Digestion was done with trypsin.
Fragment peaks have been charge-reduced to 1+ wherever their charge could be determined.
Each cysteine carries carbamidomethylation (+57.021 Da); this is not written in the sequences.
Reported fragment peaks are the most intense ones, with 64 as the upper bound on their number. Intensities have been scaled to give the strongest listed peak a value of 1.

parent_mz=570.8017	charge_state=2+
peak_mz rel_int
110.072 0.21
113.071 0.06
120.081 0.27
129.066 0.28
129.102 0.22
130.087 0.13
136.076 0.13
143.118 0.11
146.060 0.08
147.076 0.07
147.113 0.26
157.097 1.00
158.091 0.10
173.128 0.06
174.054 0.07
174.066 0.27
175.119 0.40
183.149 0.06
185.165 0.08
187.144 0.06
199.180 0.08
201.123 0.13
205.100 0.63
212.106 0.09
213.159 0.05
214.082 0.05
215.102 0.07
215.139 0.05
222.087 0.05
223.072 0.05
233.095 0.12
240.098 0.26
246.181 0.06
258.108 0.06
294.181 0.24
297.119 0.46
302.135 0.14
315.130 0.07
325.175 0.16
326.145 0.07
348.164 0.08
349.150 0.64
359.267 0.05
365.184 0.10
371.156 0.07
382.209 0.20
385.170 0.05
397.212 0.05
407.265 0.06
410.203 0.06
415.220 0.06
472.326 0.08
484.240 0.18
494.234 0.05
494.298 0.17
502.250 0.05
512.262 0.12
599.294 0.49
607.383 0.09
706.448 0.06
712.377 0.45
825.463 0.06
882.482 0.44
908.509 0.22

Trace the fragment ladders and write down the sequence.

Precursor m/z 570.8017, charge 2+, neutral mass 1139.589 Da.

Take water plus a proton (19.018) as the start and read the y series from the C-terminus:
y1 147.113: +128.095 = K
y2 294.181: +147.068 = F
y3 407.265: +113.084 = L/I
y4 494.298: +87.033 = S
y5 607.383: +113.085 = L/I
y6 706.448: +99.065 = V
y8 908.509: +202.061 = tentatively A + M, or D + S, order unknown
MH+ minus the last y ion: 232.09 = tentatively M + T, order unknown

Sequence with mass gaps: [232.09][202.061]VLSLFK. Any L could be I.

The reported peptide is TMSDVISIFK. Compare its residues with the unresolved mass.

- TM: calculated 232.088, observed 232.09
- SD: calculated 202.059, observed 202.061
Total: 1139.590 Da calculated, 1139.589 Da from the precursor.

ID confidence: secure, 99%
Fragment annotation: 120.081: Imm-F | 129.102: y1-18 | 130.087: y1-17 | 147.113: y1 | 205.100: a2 | 233.095: b2 | 294.181: y2 | 302.135: SDV internal | 407.265: y3 | 415.220: SDVI internal | 494.298: y4 | 607.383: y5 | 706.448: y6 | 908.509: y8